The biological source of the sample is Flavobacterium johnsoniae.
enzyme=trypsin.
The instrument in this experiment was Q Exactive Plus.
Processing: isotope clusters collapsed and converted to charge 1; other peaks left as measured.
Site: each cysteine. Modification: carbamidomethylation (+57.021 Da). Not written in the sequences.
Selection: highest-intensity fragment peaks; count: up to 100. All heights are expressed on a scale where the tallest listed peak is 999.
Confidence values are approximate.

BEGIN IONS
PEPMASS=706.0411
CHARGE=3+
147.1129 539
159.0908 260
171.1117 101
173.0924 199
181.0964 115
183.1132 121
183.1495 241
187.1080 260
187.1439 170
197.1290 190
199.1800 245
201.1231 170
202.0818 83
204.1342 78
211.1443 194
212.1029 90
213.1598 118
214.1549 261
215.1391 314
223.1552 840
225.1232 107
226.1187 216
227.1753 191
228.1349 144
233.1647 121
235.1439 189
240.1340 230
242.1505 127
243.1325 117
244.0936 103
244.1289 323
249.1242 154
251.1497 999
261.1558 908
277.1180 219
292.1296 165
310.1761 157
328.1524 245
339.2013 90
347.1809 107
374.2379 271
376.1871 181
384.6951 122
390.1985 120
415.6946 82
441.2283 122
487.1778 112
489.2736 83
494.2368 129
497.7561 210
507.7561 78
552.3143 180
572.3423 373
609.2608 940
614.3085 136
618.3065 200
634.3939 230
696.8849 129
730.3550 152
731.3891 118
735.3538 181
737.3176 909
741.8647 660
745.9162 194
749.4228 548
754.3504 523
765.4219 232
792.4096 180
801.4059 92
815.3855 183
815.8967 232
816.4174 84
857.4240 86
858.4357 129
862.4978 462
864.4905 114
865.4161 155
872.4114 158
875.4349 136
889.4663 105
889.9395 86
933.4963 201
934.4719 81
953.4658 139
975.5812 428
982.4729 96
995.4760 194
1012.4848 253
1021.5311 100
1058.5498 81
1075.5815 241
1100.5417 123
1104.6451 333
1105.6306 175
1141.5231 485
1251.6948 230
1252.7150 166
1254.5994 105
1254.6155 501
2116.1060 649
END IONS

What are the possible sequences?
  HLNEDQKFELIDFLINK (prob. 0.99)

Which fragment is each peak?
147.1129 = y1 | 199.1800 = LI-CO internal | 215.1391 = EL-CO internal | 223.1552 = a2 | 225.1232 = EL-H2O internal | 227.1753 = LI internal | 228.1349 = LN internal | 243.1325 = EL internal | 244.0936 = NE internal | 244.1289 = y2-NH3 | 249.1242 = FE-CO internal | 251.1497 = b2 | 261.1558 = y2 | 277.1180 = FE internal | 347.1809 = b3-H2O | 374.2379 = y3 | 376.1871 = IDF internal | 487.1778 = NEDQ internal | 489.2736 = LIDF internal | 494.2368 = b4 | 609.2608 = b5 | 634.3939 = y5 | 737.3176 = b6 | 741.8647 = b12++ | 745.9162 = y12-NH3++ | 749.4228 = y6 | 815.3855 = b13++ | 862.4978 = y7 | 865.4161 = b7 | 933.4963 = y15++ | 975.5812 = y8 | 995.4760 = b8-NH3 | 1012.4848 = b8 | 1058.5498 = precursor++ | 1104.6451 = y9 | 1141.5231 = b9 | 1251.6948 = y10 | 1254.6155 = b10 | 2116.1060 = precursor